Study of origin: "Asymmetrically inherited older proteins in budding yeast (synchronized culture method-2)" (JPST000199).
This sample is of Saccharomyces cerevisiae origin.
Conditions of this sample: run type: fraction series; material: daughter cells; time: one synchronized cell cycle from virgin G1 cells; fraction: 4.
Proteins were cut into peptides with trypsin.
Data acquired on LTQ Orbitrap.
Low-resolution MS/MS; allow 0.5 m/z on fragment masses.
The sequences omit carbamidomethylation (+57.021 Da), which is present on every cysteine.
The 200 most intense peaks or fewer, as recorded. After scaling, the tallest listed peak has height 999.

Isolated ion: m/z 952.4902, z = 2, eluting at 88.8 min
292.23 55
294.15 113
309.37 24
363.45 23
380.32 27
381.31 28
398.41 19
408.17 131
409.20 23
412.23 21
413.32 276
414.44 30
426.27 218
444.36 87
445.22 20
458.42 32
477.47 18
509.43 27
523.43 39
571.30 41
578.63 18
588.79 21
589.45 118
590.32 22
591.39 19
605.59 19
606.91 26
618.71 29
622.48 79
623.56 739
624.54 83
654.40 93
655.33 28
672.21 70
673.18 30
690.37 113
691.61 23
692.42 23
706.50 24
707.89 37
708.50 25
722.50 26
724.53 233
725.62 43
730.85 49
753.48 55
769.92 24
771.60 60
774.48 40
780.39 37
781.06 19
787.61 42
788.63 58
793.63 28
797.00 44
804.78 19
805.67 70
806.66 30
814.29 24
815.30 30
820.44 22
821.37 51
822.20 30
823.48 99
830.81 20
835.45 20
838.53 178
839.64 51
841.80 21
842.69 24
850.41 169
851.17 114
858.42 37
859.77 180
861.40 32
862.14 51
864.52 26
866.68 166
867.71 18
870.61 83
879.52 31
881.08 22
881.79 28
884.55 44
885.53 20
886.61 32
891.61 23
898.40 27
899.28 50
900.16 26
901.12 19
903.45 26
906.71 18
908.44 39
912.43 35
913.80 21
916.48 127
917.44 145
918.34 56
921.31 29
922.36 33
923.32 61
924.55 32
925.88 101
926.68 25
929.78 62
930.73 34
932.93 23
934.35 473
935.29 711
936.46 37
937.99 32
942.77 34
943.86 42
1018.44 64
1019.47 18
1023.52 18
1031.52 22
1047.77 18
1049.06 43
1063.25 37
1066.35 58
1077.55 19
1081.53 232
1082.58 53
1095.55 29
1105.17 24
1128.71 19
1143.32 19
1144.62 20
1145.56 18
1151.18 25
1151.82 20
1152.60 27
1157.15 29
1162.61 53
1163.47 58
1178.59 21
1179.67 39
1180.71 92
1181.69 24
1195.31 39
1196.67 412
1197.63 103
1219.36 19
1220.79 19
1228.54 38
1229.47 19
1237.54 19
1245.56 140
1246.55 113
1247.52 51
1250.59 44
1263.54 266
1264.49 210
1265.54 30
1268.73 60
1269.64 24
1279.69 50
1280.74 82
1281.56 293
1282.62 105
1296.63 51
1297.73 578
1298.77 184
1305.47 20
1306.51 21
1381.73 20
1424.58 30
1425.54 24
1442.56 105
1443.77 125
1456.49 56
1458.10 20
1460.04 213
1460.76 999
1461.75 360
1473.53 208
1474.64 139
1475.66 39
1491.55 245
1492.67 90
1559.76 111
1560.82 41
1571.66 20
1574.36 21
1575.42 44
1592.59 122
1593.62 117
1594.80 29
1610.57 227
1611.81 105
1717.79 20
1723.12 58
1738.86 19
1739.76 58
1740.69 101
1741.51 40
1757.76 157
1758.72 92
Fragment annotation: y3 +LFK[Label:13C(6)] = 413.32 | y5 +PI = 623.56 | y6 +T = 724.53 | y7 +N = 838.53 | y9 +EN = 1081.53 | y10 +D = 1196.67 | y11 +T = 1297.73 | y12 +Y = 1460.76 | y13 +V = 1559.76 | y15++ +GT = 859.77 | b5 = 444.36 | b7 +YT = 708.50 | b8 +D = 823.48 | b12 = 1281.56 | y6-H2O = 706.50 | y10-NH3 = 1179.67 | y11-H2O = 1279.69 | y11-NH3 = 1280.74 | y12-NH3 = 1443.77 | b5-H2O = 426.27 | b6-H2O = 589.45 | b7-H2O = 690.37 | b9-H2O = 934.35 | b11-H2O = 1162.61 | b11-NH3 = 1163.47 | b12-H2O = 1263.54 | y3 isotope = 414.44 | b5 isotope = 445.22 | b6-H2O isotope = 590.32 | y5 isotope = 624.54 | y6 isotope = 725.62 | y7 isotope = 839.64 | y9 isotope = 1082.58 | y10 isotope = 1197.63 | b12-H2O isotope = 1264.49 | b12 isotope = 1282.62 | y11 isotope = 1298.77 | y12 isotope = 1461.75 | y13 isotope = 1560.82
Best candidate: SVGTVYTDENNTPILFK[Label:13C(6)] 99%
Modified residues: a heavy SILAC label on K17 | Chemical formula: C79[13C]6H132N20O29 | Precursor mass error: -0.6 ppm | Intensity explained: 46% | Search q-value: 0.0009 | Protein match: Translation machinery-associated protein 64 (TMA64, Q04600) | Position in protein: 52-68 | Protein's organism: Saccharomyces cerevisiae | Order taken from the database: S1-V2, G3-T4, E9-N10, P13-I14, L15-K17